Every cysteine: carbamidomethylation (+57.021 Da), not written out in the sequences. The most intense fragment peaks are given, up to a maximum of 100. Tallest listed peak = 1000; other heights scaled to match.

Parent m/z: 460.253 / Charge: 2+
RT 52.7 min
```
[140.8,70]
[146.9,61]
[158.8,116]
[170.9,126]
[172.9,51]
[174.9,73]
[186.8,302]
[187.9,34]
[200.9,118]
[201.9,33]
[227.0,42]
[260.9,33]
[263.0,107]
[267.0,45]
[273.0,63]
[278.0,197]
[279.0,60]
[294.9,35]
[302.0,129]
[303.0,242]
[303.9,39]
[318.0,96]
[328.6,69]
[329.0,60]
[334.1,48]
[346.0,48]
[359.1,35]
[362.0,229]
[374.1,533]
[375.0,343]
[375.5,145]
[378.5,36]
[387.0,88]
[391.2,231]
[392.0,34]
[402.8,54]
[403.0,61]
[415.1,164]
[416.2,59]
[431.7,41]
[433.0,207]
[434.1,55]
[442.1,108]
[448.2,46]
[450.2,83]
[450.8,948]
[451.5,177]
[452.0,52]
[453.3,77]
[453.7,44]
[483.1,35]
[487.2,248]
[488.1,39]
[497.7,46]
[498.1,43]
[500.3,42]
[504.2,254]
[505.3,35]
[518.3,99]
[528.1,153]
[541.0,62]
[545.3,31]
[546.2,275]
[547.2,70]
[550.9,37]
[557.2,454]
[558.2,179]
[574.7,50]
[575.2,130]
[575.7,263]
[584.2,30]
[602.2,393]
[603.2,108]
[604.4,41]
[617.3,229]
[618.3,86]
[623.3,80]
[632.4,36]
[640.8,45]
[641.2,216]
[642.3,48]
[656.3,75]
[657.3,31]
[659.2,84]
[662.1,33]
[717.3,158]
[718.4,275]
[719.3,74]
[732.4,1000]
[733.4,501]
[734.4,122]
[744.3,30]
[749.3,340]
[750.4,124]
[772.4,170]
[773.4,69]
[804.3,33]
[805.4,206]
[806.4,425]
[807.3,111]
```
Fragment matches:
ion	m/z
y3 +GAR	303.0
y4 +A	374.1
y5 +I	487.2
y6 +D	602.2
y7 +F	749.3
y8 +G	806.4
b2 +IG	170.9
b3 +F	318.0
b4 +D	433.0
b5 +I	546.2
b6 +A	617.3
y6-H2O	584.2
b4-H2O	415.1
b5-H2O	528.1
b7-H2O	656.3
a8	717.3
precursor-H2O^2+	450.8
b4-H2O isotope	416.2
b4 isotope	434.1
y5 isotope	488.1
b5 isotope	547.2
y6 isotope	603.2
b6 isotope	618.3
b7-H2O isotope	657.3
y7 isotope	750.4
y8 isotope	807.3
Hits:
1. IGFDIAGAR (80%)
2. LGFDLAGAR (15%)

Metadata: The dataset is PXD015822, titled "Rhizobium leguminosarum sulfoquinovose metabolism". The sample was sourced from Rhizobium cf. leguminosarum. Conditions of this sample: material: whole cell lysate; treatment: sulfoquinovose. Proteins were proteolysed with trypsin. The peptide ions were fragmented by CID; the mass spectrometer was LTQ Orbitrap Elite. The fragment scans are low resolution (about ±0.5 m/z).